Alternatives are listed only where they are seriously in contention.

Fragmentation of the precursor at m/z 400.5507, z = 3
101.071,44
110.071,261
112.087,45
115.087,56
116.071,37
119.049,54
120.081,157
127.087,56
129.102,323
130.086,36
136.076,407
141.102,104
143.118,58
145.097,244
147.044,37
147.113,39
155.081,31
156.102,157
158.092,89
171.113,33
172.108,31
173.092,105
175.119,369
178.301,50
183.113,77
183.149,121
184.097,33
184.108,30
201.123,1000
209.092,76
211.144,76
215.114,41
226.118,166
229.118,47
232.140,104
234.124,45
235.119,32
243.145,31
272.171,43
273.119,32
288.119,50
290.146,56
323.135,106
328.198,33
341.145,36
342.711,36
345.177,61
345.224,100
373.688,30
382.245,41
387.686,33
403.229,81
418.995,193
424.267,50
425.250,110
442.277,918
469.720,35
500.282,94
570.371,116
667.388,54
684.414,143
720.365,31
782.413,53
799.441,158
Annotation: y1 +R 175.12; y2 +G 232.14; y3 +L 345.22; y4 +P 442.28; y5 +K 570.37; y6 +N 684.41; y6^2+ 342.71; y7 +D 799.44; b2 +DI 229.12; y1-NH3 158.09; y2-NH3 215.11; y3-NH3 328.20; y4-H2O 424.27; y4-NH3 425.25; y6-NH3 667.39; y7-NH3 782.41; a2 201.12; int. LG-CO 143.12; int. TA-CO 145.10; int. TA-H2O 155.08; int. LG 171.11; int. TA 173.09; int. PL-CO 183.15; int. PL 211.14; int. NK 243.15; int. TAD 288.12; imm R-NH3 112.09
First choice: DITADNKPLGR
Probability correct: 99%
Precursor mass error: -0.3 ppm
Intensity explained: 57%
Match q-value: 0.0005
Protein match: Peptidyl-prolyl cis-trans isomerase (J7K1F3)
Protein positions: 9-19
Organism: Scylla paramamosain
Measured neutral mass: 1198.630 Da
Specificity: one end was not made by the enzyme
Stretches of unproven order: D1-I2, T3-A4

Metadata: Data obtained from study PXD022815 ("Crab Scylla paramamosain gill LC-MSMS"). Organism of origin: Scylla paramamosain. Peptides were produced with trypsin as the protease. Spectra from Orbitrap Fusion Lumos, fragmentation method HCD.